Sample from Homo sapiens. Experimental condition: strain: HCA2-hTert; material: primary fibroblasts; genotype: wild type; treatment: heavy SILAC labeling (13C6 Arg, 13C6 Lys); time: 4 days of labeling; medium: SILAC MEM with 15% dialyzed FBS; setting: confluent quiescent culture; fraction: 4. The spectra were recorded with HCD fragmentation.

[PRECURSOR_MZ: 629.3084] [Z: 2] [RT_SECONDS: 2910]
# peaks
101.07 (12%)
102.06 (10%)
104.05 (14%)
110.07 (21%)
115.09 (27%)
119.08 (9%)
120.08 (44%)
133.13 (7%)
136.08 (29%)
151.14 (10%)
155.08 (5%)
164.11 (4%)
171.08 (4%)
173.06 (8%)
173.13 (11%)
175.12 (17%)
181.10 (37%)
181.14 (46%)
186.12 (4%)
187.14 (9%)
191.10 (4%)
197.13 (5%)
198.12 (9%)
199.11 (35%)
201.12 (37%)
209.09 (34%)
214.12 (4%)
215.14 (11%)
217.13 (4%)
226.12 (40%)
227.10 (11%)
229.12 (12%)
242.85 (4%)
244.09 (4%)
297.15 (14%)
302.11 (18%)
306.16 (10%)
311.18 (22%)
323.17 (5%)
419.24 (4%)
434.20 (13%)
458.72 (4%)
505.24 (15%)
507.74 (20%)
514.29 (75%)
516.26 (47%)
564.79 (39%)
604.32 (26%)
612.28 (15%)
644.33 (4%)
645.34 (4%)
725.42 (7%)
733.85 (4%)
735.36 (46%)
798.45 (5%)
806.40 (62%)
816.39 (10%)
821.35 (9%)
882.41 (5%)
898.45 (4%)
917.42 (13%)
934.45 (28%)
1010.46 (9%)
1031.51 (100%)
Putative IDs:
#1 EPPQAMNALMR (almost certain, 99%)
PTMs: none
Elemental formula: C52H88N16O16S2
Calculated monoisotopic mass: 1256.6006 Da
Explained intensity: 53%
Bond coverage: 9 of 10
Source protein: Interleukin enhancer-binding factor 3 (ILF3, Q12906)
Species: Homo sapiens
Residues the ladder does not order: N7-A8
What each peak is: imm(Q) (101.07), a1 (102.06), imm(M) (104.05), y1 (175.12), internal PQ-CO (198.12), a2 (199.11), b2-H2O (209.09), internal PQ (226.12), b2 (227.10), internal PQA (297.15), y2 (306.16), internal PPQ (323.17), y3 (419.24), b4-H2O (434.20), b5-H2O (505.24), y9-NH3++ (507.74), y9++ (516.26), y10++ (564.79), y5 (604.32), y6 (735.36), y7 (806.40), b8-H2O (821.35), y8 (934.45), y9 (1031.51)